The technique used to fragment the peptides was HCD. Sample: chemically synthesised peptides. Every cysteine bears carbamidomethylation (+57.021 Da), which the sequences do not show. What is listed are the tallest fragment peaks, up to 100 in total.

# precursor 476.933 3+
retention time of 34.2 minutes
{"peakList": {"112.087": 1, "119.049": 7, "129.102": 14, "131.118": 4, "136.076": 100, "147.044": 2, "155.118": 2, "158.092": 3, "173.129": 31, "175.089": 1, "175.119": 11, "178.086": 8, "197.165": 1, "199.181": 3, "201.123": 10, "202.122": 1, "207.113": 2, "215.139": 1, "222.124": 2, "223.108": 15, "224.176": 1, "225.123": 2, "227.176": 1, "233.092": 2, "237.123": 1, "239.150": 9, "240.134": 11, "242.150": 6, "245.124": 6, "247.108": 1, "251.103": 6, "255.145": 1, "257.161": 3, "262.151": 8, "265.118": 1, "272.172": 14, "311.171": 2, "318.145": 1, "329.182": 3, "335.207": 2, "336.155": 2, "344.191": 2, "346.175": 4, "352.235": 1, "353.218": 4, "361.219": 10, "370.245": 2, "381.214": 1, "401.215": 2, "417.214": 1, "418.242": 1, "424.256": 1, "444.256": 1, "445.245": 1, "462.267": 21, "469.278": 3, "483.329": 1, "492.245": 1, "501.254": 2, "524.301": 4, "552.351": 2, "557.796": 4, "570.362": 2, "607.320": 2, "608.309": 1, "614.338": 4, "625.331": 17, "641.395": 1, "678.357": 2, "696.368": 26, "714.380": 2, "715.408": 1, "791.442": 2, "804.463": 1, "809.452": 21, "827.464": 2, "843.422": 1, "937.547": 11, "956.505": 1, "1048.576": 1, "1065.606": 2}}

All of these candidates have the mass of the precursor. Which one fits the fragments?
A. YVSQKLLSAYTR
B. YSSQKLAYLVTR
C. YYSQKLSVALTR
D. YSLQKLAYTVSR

D = YSLQKLAYTVSR. b and y ions with a match: 1 for A, 2 for B, 1 for C and 13 for D.

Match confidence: 99%
Peak annotations:
175.12,y1
262.15,y2
361.22,y3
462.27,y4
625.33,y5
696.37,y6
809.45,y7
937.55,y8
469.28,y8++
1065.61,y9
251.10,b2
492.25,b4
804.46,b7
158.09,y1-NH3
245.12,y2-NH3
344.19,y3-NH3
444.26,y4-H2O
445.25,y4-NH3
607.32,y5-H2O
608.31,y5-NH3
678.36,y6-H2O
791.44,y7-H2O
1048.58,y9-NH3
524.30,y9-H2O++
233.09,b2-H2O
346.18,b3-H2O
715.41,b6-H2O
223.11,a2
173.13,SL-CO internal
201.12,SL internal
237.12,YT-CO internal
242.15,LQ internal
247.11,YT-H2O internal
257.16,QK internal
265.12,YT internal
311.17,SLQ-H2O internal
318.15,AYT-H2O internal
329.18,SLQ internal
336.16,AYT internal
370.25,LQK internal
483.33,LQKL internal
112.09,imm. R-NH3
136.08,imm. Y